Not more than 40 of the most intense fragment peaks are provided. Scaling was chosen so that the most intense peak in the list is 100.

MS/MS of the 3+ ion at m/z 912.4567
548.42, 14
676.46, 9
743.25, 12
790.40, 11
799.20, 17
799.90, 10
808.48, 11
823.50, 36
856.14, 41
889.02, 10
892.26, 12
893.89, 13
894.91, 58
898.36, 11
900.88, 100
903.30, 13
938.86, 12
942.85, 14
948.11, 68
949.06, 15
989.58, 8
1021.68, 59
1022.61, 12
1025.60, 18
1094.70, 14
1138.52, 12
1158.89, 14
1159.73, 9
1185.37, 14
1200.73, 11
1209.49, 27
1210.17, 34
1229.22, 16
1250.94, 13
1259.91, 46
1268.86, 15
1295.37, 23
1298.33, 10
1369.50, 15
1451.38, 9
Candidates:
1) AQGDYTTALTYLADLLTTFQETGNK 0.90
Formula: C121H187N29O43
Precursor error: +5.3 ppm
Matched intensity: 48%
Cleavages seen: 9 of 24
Neutral mass: 2734.348 Da
Order taken from the database: A1-Q2, G3-A8, L9-D14, E21-N24
Peaks accounted for: b18-H2O^2 (948.11), b19-H2O^2 (1021.68), y23-H2O^2 (1259.91), b16^2 (856.14), y7 (823.50), b24^2 (1295.37), y9 (1025.60), b23-H2O^2 (1229.22), y23^2 (1268.86), y5 (548.42), b20^2 (1094.70), b14^2 (743.25), y10 (1138.52), b8 (808.48), b8-H2O or b15-H2O^2 (790.40), b22-H2O^2 (1200.73), y6 (676.46)

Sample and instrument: Species in the dataset: Bathymodiolus thermophilus and Bathymodiolus azoricus. Sample details: material: gill tissue. Digestion was done with trypsin. Fragments were measured at unit resolution, so match them within 0.5 m/z.